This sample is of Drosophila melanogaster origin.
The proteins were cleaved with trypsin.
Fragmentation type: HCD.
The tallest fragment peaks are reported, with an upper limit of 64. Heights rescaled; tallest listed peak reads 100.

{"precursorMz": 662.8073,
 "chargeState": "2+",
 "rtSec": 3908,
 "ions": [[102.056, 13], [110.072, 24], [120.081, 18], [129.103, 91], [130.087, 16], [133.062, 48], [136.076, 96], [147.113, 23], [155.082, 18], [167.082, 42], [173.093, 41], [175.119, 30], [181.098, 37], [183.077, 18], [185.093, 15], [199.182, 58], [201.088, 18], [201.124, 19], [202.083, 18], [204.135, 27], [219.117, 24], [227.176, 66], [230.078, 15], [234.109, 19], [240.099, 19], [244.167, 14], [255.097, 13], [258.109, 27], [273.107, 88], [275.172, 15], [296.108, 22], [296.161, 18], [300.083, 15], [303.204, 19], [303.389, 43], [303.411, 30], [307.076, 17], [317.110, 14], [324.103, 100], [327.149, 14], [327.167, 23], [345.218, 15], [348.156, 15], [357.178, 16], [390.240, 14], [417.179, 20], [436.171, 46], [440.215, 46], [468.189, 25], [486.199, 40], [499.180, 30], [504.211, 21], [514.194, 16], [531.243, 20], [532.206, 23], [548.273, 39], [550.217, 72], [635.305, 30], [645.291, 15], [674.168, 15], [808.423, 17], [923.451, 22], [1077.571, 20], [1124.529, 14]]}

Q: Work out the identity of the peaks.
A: y1 +N (133.062) | y2 +T (234.109) | y5 +KGE (548.273) | y7 +FI (808.423) | y8 +D (923.451) | y10 +SN (1124.529) | b2 +EA (201.088) | y5-NH3 (531.243) | b2-H2O (183.077) | b5-H2O (499.180) | a1 (102.056) | a2 (173.093) | imm. F (120.081)

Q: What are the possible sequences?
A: EASNDFIKGETN - 0.99

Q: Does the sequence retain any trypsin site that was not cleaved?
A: 1 missed: after K8.

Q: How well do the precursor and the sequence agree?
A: Compared with the calculated m/z (662.8044), the error amounts to +4.4 ppm.